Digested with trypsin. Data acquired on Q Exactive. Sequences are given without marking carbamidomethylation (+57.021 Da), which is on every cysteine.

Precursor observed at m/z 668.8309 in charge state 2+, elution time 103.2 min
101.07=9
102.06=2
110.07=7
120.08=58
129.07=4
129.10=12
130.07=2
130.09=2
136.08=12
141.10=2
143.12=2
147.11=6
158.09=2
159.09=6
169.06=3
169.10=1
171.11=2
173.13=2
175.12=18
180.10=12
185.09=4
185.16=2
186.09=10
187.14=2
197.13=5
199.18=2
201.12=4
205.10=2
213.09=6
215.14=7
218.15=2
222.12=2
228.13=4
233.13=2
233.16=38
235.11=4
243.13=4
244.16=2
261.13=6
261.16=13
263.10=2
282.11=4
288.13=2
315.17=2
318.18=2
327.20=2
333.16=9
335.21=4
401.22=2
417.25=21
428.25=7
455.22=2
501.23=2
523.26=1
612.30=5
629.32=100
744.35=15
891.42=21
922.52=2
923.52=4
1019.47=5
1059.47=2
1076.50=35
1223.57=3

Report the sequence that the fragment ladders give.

A precursor at m/z 668.8309 with charge 2+ means a neutral mass of 1335.647 Da.

From a start of water plus a proton (19.018), the y ions read from the C-terminal end:
y1 175.12: +156.10 = R
y3 417.25: +242.13 = possibly E + L/I, or K + N
y5 629.32: +212.07 = possibly D + P
y6 744.35: +115.03 = D
y7 891.42: +147.07 = F
y8 1019.47: +128.05 = Q
y9 1076.50: +57.03 = G
y10 1223.57: +147.07 = F
What is left from the last y ion to MH+: 113.08 = L/I

b ions: N-terminus first, starting mass one proton (1.007):
b2 261.16: +260.15 = possibly F + L/I
b3 318.18: +57.02 = G

Putting the steps together: LFGQFD{212.07}{242.13}R. This is not a full sequence. Leu and Ile weigh the same, so both are written L.

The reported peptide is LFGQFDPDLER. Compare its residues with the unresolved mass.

- PD: calculated 212.080, observed 212.07
- LE: calculated 242.127, observed 242.13
Its calculated mass is 1335.646 Da, and the precursor gives 1335.647.

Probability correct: 99%
Identified fragments:
imm(Q): 101.07
imm(E): 102.06
imm(F): 120.08
y1-NH3: 158.09
y1: 175.12
internal DP-CO: 185.09
internal GQ: 186.09
internal FG: 205.10
internal DP: 213.09
internal LE-CO: 215.14
a2: 233.16
internal FD-CO: 235.11
internal LE: 243.13
b2: 261.16
internal FD: 263.10
y5(2+): 315.17
b3: 318.18
internal FGQ: 333.16
y3: 417.25
internal PDLE: 455.22
y8-H2O(2+): 501.23
y5: 629.32
y6: 744.35
y7: 891.42
y8: 1019.47
y9-NH3: 1059.47
y9: 1076.50
y10: 1223.57